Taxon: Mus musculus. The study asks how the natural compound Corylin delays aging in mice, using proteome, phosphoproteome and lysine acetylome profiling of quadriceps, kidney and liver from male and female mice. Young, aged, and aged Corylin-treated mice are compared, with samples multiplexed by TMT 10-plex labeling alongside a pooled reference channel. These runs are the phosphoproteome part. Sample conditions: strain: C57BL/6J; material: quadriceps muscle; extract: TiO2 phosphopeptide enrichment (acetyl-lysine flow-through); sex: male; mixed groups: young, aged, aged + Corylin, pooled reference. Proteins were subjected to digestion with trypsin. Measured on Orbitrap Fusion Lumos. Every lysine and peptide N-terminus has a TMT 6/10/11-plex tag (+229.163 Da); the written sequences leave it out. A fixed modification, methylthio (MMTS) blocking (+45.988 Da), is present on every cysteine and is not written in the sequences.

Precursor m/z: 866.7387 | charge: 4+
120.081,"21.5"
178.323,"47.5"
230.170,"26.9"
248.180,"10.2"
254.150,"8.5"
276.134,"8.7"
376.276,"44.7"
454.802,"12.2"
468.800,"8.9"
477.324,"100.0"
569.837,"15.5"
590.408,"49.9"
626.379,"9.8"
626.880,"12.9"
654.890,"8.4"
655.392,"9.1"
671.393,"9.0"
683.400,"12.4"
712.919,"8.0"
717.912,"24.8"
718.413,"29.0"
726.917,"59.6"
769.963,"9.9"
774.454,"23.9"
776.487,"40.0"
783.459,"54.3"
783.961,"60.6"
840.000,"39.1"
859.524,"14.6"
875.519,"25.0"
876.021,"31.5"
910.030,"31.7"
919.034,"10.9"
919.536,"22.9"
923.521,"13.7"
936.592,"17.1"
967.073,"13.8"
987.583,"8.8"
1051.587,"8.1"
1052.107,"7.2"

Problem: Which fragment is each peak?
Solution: y1 +K (376.276), y2 +T (477.324), y3 +I (590.408), y4 +W (776.487), y5 +M(+15.99) (923.521), y6 +Q (1051.587), b4 (936.592), b4 2+ (468.800), b5 2+ +W(+15.99) (569.837), b6 2+ +I (626.379), b7 2+ +G (654.890), b8 2+ +G (683.400), b9 2+ +S (726.917), b10 2+ +I (783.459), b11 2+ +L (840.000), b12 2+ +A (875.519), b13 2+ +S (919.034), y5-CH4SO (859.524), y6-CH4SO (987.583), b9-H2O 2+ (717.912), b10-H2O 2+ (774.454), b13-H2O 2+ (910.030), internal FQ (276.134), imm(F) (120.081), intact tag (230.170), b6 2+ isotope (626.880), b7 2+ isotope (655.392), b9-H2O 2+ isotope (718.413), b10 2+ isotope (783.961), b12 2+ isotope (876.021), b13 2+ isotope (919.536)

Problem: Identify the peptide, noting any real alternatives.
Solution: {"KYSVW(+15.99)IGGSILASLSTFQQM(+15.99)WITK": "fairly confident"}

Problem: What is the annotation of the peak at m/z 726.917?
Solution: The annotation at m/z 726.917 is b9 2+, which stands for the first 9 residues (KYSVWIGGS), charge 2+.

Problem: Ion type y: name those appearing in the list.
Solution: y1, y2, y3, y4, y5 and y6.

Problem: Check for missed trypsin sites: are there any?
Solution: Cleavage was missed after K1, for a total of 1.